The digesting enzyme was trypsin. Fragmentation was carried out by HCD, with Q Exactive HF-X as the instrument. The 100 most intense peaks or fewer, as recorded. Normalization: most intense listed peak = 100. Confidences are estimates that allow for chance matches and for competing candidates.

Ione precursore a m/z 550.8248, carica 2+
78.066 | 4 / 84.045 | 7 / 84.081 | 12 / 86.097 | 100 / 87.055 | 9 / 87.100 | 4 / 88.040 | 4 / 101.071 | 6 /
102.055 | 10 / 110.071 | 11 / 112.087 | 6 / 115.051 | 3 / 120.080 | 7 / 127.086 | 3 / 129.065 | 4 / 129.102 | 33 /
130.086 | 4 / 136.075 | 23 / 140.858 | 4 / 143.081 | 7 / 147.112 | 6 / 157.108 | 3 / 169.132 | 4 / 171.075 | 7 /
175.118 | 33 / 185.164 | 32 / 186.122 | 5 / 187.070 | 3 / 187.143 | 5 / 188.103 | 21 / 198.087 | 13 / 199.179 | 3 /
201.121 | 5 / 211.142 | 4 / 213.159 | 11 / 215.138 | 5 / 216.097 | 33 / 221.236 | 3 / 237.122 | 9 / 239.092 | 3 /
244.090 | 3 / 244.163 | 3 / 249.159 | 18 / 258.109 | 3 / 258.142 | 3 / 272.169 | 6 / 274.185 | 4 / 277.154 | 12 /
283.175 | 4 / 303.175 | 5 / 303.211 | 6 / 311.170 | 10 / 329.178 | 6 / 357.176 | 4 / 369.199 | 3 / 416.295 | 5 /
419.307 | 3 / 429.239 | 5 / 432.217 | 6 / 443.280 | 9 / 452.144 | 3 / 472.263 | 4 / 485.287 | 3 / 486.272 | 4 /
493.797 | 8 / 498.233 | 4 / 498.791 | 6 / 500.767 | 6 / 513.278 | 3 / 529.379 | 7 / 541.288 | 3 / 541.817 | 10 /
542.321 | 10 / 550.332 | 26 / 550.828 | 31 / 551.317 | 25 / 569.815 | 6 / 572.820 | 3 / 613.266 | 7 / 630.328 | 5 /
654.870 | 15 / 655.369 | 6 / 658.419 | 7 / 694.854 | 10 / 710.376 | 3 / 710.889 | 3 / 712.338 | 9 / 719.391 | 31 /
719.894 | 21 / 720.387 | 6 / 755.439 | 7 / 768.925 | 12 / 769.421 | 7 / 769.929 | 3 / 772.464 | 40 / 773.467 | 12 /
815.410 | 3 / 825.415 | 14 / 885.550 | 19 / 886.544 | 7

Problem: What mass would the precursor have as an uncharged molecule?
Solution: 1099.635 Da, the result of (m/z minus 1.00728) times 2.

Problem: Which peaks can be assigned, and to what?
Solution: 86.097 [immonium L/I] | 772.464 [y6] | 216.097 [b2] | 175.118 [y1] | 188.103 [a2] | 885.550 [y7] | 198.087 [b2-H2O] | 773.467 [y6 isotope] | 84.081 [immonium K-NH3] | 542.321 [p-H2O++ isotope] | 311.170 [b3-H2O] | 541.817 [p-H2O++] | 102.055 [immonium E] | 443.280 [y7++] | 87.055 [a1] | 493.797 [y8++] | 529.379 [y4] | 658.419 [y5] | 84.045 [immonium E-H2O] | 755.439 [y6-NH3] | 329.178 [b3] | 303.211 [y2] | 112.087 [immonium R-NH3] | 416.295 [y3] | 215.138 [internal-TI] | 187.143 [internal-TI-CO] | 87.100 [immonium L/I isotope] | 357.176 [internal-INE] | 485.287 [y8-NH3++] | 244.090 [internal-NE] | 157.108 [y1-H2O]

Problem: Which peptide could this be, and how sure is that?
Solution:
1) NTINEIIKR: 99%

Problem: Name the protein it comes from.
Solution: Lysophosphatidylcholine acyltransferase 2 (LPCAT2, Q7L5N7), residues 197 to 205.

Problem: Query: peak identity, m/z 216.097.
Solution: Assignment for m/z 216.097: b2, i.e. the first 2 residues (NT), charge 1+.

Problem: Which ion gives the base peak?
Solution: m/z 86.097: immonium L/I, the immonium ion of leucine or isoleucine.

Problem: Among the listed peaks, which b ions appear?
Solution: b2 and b3.